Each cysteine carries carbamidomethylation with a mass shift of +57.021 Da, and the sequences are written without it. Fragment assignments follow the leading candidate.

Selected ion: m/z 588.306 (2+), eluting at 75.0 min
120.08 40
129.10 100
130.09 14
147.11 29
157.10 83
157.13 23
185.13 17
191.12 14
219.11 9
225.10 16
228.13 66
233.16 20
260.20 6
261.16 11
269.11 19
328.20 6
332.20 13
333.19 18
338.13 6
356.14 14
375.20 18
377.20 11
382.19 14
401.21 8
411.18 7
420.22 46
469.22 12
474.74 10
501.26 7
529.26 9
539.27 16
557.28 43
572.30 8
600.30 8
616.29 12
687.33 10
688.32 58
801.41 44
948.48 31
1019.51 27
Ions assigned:
mz,ion
147.11,y1
333.19,y2
420.22,y3
557.28,y4
688.32,y5
801.41,y6
401.21,y6++
948.48,y7
474.74,y7++
1019.51,y8
157.10,b1
228.13,b2
375.20,b3
130.09,y1-NH3
539.27,y4-H2O
129.10,a1
191.12,int(AF-CO)
219.11,int(AF)
225.10,int(HS)
233.16,int(FL-CO)
261.16,int(FL)
269.11,int(MH)
332.20,int(AFL)
338.13,int(MHS-H2O)
356.14,int(MHS)
382.19,int(LMH)
411.18,int(HSW)
469.22,int(LMHS)
529.26,int(FLMH)
120.08,Imm-F
Suggested sequence: [Carbamyl]-LAFLMHSWK
Confidence: 99%
Other contenders: -
Theoretical neutral mass: 1174.5957 Da; Explained intensity: 88%; Cleavages seen: 8 of 8; Organism: Homo sapiens; Measured neutral mass: 1174.597 Da; Order not shown by the fragments: none

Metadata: Material from Homo sapiens was analysed. Sample conditions: clinical group: histologically normal; time: adult; material: CD4+ T cells; extract: basic reversed-phase peptide fractionation; method: basic reversed-phase fractionation, LTQ Orbitrap Elite; fraction: 04. Digestion protease: trypsin. Peptide fragmentation: HCD.